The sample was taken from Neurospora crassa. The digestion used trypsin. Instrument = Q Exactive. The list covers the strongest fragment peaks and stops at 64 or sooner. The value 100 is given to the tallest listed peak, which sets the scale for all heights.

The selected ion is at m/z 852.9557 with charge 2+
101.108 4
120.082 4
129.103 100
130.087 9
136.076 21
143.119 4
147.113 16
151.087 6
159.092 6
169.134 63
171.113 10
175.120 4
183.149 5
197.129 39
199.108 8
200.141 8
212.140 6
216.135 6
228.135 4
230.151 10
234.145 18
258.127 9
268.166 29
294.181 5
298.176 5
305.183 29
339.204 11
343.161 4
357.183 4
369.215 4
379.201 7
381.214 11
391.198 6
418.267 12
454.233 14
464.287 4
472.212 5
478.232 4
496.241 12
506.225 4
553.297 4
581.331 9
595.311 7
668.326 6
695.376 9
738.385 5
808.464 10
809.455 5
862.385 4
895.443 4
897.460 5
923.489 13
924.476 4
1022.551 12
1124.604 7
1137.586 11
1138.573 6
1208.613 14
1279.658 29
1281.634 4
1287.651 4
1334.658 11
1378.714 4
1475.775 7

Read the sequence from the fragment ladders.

The 2+ precursor ion, m/z 852.9557, has neutral mass 1703.897 Da.

Reading from the C-terminal end, the y series starts at water plus a proton (19.018):
y1 147.113: +128.095 = K
y2 234.145: +87.032 = S
y3 305.183: +71.038 = A
y4 418.267: +113.084 = L/I
y5 581.331: +163.064 = Y
y6 695.376: +114.045 = N
y7 808.464: +113.088 = L/I
y8 923.489: +115.025 = D
y9 1022.551: +99.062 = V
y10 1137.586: +115.035 = D
y11 1208.613: +71.027 = A
y12 1279.658: +71.045 = A
y13 1378.714: +99.056 = V
y14 1475.775: +97.061 = P
What is left from the last y ion to MH+: 229.13 = perhaps K + T (order unknown)

b series, N-terminal end first, starting from the mass of a proton (1.007):
b2 230.151: +229.144 = perhaps K + T (order unknown)
b ion 897.460: +667.309 = an open gap
b ion 1124.604: +227.144 = perhaps A + R, or K + V, or L/I + N, or Q + V (order unknown)
b ion 1287.651: +163.047 = Y

So far the sequence reads <229.144>PVAADVDLNYLASK, with masses in place of the unread parts. Any L could be I.

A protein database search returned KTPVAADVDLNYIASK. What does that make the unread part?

229.144: KT, 229.143 by calculation
The whole peptide comes to 1703.909 Da, against 1703.897 measured.

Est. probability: 90%
Identified fragments:
- 101.11: a1
- 129.10: y1-H2O
- 130.09: y1-NH3
- 136.08: imm(Y)
- 147.11: y1
- 212.14: b2-H2O
- 216.14: y2-H2O
- 230.15: b2
- 234.15: y2
- 268.17: int PVA
- 298.18: int TPV
- 305.18: y3
- 339.20: int PVAA
- 343.16: int DLN
- 369.22: int TPVA
- 391.20: int LNY
- 418.27: y4
- 454.23: int PVAAD
- 506.23: int DLNY
- 553.30: int PVAADV
- 581.33: y5
- 695.38: y6
- 738.39: y14++
- 808.46: y7
- 897.46: b9
- 923.49: y8
- 1022.55: y9
- 1124.60: b11
- 1137.59: y10
- 1208.61: y11
- 1279.66: y12
- 1287.65: b12
- 1378.71: y13
- 1475.78: y14